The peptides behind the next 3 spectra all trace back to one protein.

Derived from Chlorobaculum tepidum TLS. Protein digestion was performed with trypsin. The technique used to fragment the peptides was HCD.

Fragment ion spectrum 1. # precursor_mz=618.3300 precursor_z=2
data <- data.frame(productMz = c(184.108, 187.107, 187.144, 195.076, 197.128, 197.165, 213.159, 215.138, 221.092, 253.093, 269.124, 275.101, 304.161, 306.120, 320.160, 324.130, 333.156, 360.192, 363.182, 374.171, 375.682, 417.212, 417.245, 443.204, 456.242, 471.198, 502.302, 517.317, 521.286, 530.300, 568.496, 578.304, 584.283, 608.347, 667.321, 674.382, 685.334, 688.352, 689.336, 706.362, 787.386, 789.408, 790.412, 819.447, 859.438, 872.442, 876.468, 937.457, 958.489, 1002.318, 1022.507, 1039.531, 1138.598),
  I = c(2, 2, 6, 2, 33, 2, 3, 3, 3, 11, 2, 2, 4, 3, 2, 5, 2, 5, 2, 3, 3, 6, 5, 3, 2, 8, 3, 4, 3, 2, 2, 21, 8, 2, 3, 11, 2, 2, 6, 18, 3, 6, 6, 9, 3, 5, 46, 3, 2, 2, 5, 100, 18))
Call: PVYGLQGFQAR (high, 99%)
Ions assigned:
* 521.29 = y4
* 578.30 = y5
* 706.36 = y6
* 819.45 = y7
* 876.47 = y8
* 1039.53 = y9
* 1138.60 = y10
* 197.13 = b2
* 360.19 = b3
* 417.21 = b4
* 530.30 = b5
* 689.34 = y6-NH3
* 859.44 = y8-NH3
* 1022.51 = y9-NH3
* 502.30 = a5
* 221.09 = YG internal
* 320.16 = VYG internal
* 333.16 = QGF internal

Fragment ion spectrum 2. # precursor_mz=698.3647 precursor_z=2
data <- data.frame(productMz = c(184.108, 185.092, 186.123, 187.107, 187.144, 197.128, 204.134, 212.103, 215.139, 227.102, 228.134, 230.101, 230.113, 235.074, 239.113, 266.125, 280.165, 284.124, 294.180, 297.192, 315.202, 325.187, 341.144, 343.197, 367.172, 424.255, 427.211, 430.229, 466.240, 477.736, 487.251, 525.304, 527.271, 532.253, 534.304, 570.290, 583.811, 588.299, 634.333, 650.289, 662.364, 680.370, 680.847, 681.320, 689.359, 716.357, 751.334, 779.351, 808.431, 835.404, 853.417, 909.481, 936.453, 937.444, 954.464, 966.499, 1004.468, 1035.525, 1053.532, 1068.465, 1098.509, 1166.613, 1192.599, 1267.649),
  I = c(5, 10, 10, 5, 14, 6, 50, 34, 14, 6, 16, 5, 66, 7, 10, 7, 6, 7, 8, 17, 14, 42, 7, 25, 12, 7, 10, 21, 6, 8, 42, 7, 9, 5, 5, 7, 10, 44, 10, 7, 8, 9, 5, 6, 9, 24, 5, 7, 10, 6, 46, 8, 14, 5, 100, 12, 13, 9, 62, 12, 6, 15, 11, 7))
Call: GATLVTHQTGPEGK (high, 99%)
Ions assigned:
* 204.13 = y2
* 430.23 = y4
* 487.25 = y5
* 588.30 = y6
* 716.36 = y7
* 853.42 = y8
* 427.21 = y8(2+)
* 954.46 = y9
* 477.74 = y9(2+)
* 1053.53 = y10
* 527.27 = y10(2+)
* 1166.61 = y11
* 583.81 = y11(2+)
* 634.33 = y12(2+)
* 230.11 = b3
* 343.20 = b4
* 680.37 = b7
* 808.43 = b8
* 909.48 = b9
* 966.50 = b10
* 1192.60 = b12
* 186.12 = y2-H2O
* 187.11 = y2-NH3
* 570.29 = y6-H2O
* 835.40 = y8-H2O
* 936.45 = y9-H2O
* 937.44 = y9-NH3
* 1035.53 = y10-H2O
* 212.10 = b3-H2O
* 325.19 = b4-H2O
* 424.26 = b5-H2O
* 525.30 = b6-H2O
* 662.36 = b7-H2O
* 315.20 = a4
* 689.36 = p-H2O(2+)
* 187.14 = TL-CO internal
* 197.13 = TL-H2O internal
* 215.14 = TL internal
* 227.10 = PE internal
* 239.11 = TH internal
* 266.13 = HQ internal
* 284.12 = GPE internal
* 341.14 = GPEG internal
* 367.17 = THQ internal
* 466.24 = VTHQ internal

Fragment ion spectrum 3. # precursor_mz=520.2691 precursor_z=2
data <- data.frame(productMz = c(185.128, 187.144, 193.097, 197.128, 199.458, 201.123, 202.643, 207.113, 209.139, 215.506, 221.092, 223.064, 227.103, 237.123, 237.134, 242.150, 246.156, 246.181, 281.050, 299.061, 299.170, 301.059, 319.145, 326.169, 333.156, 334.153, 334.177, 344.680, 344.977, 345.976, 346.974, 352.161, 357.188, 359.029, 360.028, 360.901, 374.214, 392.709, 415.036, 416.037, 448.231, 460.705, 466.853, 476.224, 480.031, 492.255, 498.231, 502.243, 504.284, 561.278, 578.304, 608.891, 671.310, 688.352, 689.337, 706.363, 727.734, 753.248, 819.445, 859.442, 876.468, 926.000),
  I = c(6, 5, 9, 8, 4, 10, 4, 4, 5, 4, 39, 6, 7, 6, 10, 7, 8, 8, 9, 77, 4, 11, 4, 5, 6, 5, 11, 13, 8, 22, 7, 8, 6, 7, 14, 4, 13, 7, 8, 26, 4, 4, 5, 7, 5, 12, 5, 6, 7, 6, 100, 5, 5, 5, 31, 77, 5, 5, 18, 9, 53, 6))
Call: YGLQGFQAR (high, 99%)
Ions assigned:
* 246.16 = y2
* 374.21 = y3
* 578.30 = y5
* 706.36 = y6
* 819.45 = y7
* 876.47 = y8
* 221.09 = b2
* 334.18 = b3
* 357.19 = y3-NH3
* 561.28 = y5-NH3
* 689.34 = y6-NH3
* 859.44 = y8-NH3
* 193.10 = a2
* 242.15 = LQ internal
* 299.17 = GLQ internal
* 333.16 = QGF internal

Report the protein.
Succinate--CoA ligase [ADP-forming] subunit beta (sucC, Q8KFE7).

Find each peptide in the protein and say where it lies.
GATLVTHQTGPEGK (82-95), PVYGLQGFQAR (155-165), YGLQGFQAR (157-165).

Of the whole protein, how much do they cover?
6%, that is 25 of 392 residues.